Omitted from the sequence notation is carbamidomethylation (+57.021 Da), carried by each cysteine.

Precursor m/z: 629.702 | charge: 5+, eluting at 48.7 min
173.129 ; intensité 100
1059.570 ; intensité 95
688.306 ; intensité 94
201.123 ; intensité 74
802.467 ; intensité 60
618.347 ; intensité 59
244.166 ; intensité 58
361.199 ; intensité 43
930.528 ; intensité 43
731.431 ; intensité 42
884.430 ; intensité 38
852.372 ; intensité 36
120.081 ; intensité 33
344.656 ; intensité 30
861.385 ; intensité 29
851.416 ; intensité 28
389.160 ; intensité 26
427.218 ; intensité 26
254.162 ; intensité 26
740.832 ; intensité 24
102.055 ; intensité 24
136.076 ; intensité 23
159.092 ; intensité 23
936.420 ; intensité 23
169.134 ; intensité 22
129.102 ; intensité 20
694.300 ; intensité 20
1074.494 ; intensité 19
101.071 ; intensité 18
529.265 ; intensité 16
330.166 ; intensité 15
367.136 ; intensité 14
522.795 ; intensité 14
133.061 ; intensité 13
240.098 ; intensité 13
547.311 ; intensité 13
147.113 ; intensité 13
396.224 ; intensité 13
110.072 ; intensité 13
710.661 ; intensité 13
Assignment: DNHIQETPVHHGDPGSPTIDLPVPDDWR
Estimated confidence: probable
Modified residues: none | Elemental formula: C137H202N40O46 | Monoisotopic mass: 3143.4697 Da | Matched intensity: 30% | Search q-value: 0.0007 | Neutral mass: 3143.474 Da | Order not shown by the fragments: D1-H3, I4-D13, P14-S16, P17-D20, P22-V23, P24-D26, W27-R28
Peak labels: 361.199 y2, 688.306 y5, 344.656 y5²⁺, 884.430 y7, 367.136 b3, 740.832 b13²⁺, 861.385 b16²⁺, 1074.494 b20²⁺, 427.218 internal ETPV, 101.071 immonium Q, 102.055 immonium E, 110.072 immonium H, 159.092 immonium W
Probable co-eluting peptide: TVEQAIAELSAK/2 at m/z 630.35, with 147.113 y1, 201.123 b2, 330.166 b3, 529.265 b5, 547.311 y5, 618.347 y6, 731.431 y7, 802.467 y8, 930.528 y9, 1059.570 y10

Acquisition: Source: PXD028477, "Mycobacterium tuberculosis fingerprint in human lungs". The study's record names Homo sapiens and Mycobacterium tuberculosis H37Rv. Proof-of-concept study testing whether pulmonary tuberculosis can be diagnosed from exhaled breath condensate (EBC) by detecting Mycobacterium tuberculosis lipids, lipoarabinomannan and proteins. Label-free proteomics compared individual EBCs from smear-positive adult TB patients and culture- or smear-positive children with healthy adults, healthy children and adults with bacterial pneumonia, and followed some children during anti-TB treatment. Experimental condition: material: exhaled breath condensate; extract: total protein, trypsin digest. Proteolysis: trypsin. Instrument used: Q Exactive HF-X.